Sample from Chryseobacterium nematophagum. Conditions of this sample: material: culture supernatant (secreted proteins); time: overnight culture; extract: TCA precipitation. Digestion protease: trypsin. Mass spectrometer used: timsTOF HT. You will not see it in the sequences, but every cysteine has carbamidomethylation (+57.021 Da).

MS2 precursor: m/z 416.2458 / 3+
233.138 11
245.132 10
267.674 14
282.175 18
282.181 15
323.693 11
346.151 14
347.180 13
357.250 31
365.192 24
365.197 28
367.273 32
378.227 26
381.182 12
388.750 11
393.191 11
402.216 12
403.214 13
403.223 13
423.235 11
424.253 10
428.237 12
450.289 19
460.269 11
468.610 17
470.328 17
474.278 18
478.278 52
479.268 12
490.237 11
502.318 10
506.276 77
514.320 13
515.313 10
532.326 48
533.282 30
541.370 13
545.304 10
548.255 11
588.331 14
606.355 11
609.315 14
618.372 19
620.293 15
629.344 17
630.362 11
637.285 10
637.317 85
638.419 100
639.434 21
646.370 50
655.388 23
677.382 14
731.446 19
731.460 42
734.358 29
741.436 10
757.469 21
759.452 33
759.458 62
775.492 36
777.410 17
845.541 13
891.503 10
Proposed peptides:
1) MINIHPALLPK [fairly high]
Mods: none | Monoisotopic mass: 1245.7267 Da | Mass error: -9.0 ppm | Matched intensity: 17% | Cleavages seen: 6 of 10 | Source protein: Phosphoribosylglycinamide formyltransferase (purN, A0A3M7LE60)
Fragment matches: {"y6+": 638.419, "y7+": 775.492, "y3+": 357.250, "y4+": 470.328, "b7+": 777.410, "b5+": 609.315, "y5+": 541.370, "b2+": 245.132}